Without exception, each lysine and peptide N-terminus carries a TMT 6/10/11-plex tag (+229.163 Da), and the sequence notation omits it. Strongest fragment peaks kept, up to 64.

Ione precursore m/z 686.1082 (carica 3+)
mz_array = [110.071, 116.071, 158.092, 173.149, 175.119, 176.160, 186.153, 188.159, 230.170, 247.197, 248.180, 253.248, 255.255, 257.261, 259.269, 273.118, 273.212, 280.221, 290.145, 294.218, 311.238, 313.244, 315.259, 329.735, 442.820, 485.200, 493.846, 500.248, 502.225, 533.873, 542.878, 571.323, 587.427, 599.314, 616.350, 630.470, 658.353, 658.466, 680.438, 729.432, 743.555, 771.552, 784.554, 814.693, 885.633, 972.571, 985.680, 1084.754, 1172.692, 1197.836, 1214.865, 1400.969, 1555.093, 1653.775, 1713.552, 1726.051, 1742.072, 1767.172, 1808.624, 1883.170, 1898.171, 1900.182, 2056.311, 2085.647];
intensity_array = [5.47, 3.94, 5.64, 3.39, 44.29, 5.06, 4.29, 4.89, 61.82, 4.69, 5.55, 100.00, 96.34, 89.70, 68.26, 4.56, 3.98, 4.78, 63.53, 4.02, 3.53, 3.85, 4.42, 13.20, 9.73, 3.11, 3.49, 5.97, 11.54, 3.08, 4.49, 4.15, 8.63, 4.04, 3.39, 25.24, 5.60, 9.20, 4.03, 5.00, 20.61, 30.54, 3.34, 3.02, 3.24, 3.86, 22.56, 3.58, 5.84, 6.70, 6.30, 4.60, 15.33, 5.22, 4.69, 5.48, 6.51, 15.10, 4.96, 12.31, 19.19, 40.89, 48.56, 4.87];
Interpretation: KAILTVLKPDDR
Estimated confidence: 0.99
Could also be: none close
Mods: only the fixed ones | Chemical formula: C85[13C]12H169N20[15N]3O24 | Precursor mass error: +0.2 ppm | Intensity explained: 44%
Annotated peaks:
m/z 158.092: y1-NH3
m/z 175.119: y1
m/z 230.170: intact tag
m/z 273.118: y2-NH3
m/z 290.145: y2
m/z 294.218: b1++
m/z 329.735: b2++
m/z 442.820: b4++
m/z 485.200: y4-NH3
m/z 502.225: y4
m/z 533.873: b6-H2O++
m/z 542.878: b6++
m/z 587.427: b1
m/z 630.470: a2
m/z 658.466: b2
m/z 680.438: p-NH3+++
m/z 743.555: a3
m/z 771.552: b3
m/z 972.571: y6
m/z 985.680: b5
m/z 1084.754: b6
m/z 1172.692: y8
m/z 1197.836: b7
m/z 1555.093: b8
m/z 1767.172: b10
m/z 2056.311: p

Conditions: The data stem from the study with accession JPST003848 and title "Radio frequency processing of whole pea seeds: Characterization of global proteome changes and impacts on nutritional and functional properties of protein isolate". The sample was obtained from Lathyrus oleraceus subsp. oleraceus. The protein sample was treated with trypsin for digestion. These spectra were measured on Q Exactive.